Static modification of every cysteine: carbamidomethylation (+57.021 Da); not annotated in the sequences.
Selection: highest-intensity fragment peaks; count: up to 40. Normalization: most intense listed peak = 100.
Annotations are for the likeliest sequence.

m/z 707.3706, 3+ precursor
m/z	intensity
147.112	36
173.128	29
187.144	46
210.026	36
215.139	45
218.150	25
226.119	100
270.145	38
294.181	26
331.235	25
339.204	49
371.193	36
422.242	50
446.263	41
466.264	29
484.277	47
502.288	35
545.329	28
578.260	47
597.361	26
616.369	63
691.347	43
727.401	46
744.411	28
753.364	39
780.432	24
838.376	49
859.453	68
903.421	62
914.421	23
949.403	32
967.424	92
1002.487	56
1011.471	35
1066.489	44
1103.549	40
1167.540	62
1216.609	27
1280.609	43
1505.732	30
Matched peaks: {"y1": 147.112, "y2": 218.150, "y5": 578.260, "y6": 691.347, "y7": 838.376, "y8": 967.424, "y9": 1066.489, "y10": 1167.540, "y11": 1280.609, "y13": 1505.732, "y13^2": 753.364, "b2": 215.139, "b5": 502.288, "y8-CH4SO": 903.421, "y8-H2O": 949.403, "y9-CH4SO": 1002.487, "b4-H2O": 371.193, "b5-H2O": 484.277, "b6-H2O": 597.361, "a2": 187.144, "internal PQ": 226.119, "internal IPQ": 339.204}
Possible sequences:
1) LTSSIIPQLTVEM[+15.9949]INDMAK: very high
Mods: oxidation on M13 | Formula: C91H158N22O31S2 | Cleavages seen: 12 of 18 | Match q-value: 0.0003 | Protein match: Peptidase, M16 family (PBR_1208, D8DZ96) | Neutral mass: 2119.090 Da

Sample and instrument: The sample was obtained from Segatella baroniae B14. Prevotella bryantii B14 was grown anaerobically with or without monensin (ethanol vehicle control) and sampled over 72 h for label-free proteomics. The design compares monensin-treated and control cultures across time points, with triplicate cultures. Sample conditions: strain: B14; material: cells; medium: M2-B. The enzyme used for digestion was trypsin. The instrument was Q Exactive HF, and the fragmentation method was HCD.